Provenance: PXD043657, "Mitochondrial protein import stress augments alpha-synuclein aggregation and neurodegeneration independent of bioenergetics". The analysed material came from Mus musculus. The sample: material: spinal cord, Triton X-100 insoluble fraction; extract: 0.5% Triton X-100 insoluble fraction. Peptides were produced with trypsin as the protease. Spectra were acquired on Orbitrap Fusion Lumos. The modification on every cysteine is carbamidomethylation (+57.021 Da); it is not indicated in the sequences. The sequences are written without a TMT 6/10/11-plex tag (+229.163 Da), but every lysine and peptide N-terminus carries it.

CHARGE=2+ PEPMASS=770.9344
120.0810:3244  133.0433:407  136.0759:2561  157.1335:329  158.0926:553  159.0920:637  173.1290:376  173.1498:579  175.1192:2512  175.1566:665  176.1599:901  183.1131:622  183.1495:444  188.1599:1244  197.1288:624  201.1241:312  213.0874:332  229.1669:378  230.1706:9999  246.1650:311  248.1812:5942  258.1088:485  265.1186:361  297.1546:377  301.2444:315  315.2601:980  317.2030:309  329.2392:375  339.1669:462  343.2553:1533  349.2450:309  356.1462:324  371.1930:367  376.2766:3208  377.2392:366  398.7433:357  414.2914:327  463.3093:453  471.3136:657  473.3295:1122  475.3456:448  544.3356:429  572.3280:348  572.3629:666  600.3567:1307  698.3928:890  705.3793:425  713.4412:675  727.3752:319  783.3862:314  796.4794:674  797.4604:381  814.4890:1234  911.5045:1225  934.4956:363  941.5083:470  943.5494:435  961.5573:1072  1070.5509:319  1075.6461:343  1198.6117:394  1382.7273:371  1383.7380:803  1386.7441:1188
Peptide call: LQELTFLYER
Match probability: 0.99
Other candidates: none close
Elemental formula: C69[13C]4H114N15[15N]O20 | Matched intensity: 50% | Bonds covered: 7 of 9 | From protein: Kinesin heavy chain isoform 5A (Kif5a, P33175) | Location: 763-772 | Taxon: Mus musculus | Observed mass: 1539.854 Da | Residues the ladder does not order: L7-E9
Identified fragments: 230.1706 is cleaved tag | 120.0810 is imm F | 136.0759 is imm Y | 175.1192 is y1 | 343.2553 is b1 | 600.3567 is b3 | 814.4890 is b5 | 961.5573 is b6 | 315.2601 is a1 | 713.4412 is b4 | 796.4794 is b5-H2O | 572.3629 is a3 | 471.3136 is b2 | 158.0926 is y1-NH3 | 941.5083 is y7 | 943.5494 is b6-H2O | 1198.6117 is y9 | 797.4604 is b5-NH3 | 371.1930 is internal-QEL | 1070.5509 is y8 | 727.3752 is y5